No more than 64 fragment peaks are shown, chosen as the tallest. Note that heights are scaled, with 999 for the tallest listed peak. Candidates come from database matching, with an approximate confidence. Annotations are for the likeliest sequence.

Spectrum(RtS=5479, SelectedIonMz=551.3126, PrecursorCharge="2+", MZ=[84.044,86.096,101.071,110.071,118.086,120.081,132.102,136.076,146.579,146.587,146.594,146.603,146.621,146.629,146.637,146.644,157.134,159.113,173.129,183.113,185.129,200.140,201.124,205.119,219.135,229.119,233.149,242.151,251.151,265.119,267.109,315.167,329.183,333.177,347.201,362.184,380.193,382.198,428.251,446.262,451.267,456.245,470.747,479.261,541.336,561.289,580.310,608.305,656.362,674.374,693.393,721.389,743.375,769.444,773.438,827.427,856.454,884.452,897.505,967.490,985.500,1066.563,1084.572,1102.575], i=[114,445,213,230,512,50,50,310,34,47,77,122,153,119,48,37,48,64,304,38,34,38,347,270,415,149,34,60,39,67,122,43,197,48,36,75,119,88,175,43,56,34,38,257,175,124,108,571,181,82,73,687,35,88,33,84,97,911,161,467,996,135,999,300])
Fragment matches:
mz,ion
118.086,y1
205.119,y2
333.177,y3
446.262,y4
561.289,y5
674.374,y6
773.438,y7
201.124,b2
329.183,b3
428.251,b4
541.336,b5
656.362,b6
769.444,b7
897.505,b8
315.167,y3-H2O
183.113,b2-H2O
173.129,a2
456.245,int(QVLD)
84.044,imm Q-NH3
86.096,imm L/I
101.071,imm Q
Putative peptide: SLQVLDLQSV
Assignment confidence: 99%
PTMs: none
Formula: C48H84N12O17
Intensity explained: 30%
Bond coverage: 8 of 9
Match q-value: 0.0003
Observed mass: 1100.611 Da
Likely interfering peptide: DLIHEIYTV (2+, m/z 551.79): y2 219.135, b2 229.119, y3 382.198, b4 479.261, b5 608.305, b6 721.389, b7 884.452, b8 985.500

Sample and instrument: This sample is of Homo sapiens origin. HLA-I complexes from SK-N-MC/HLA-A*02:01 cells were immunoprecipitated (bb7.2 then w6/32) and acid-eluted. Peptides were fractionated on monolithic C18 RP-HPLC into pools, then analysed label-free on an Orbitrap Fusion. The peptides went into the measurement without being digested by a protease. The data come from Orbitrap Fusion.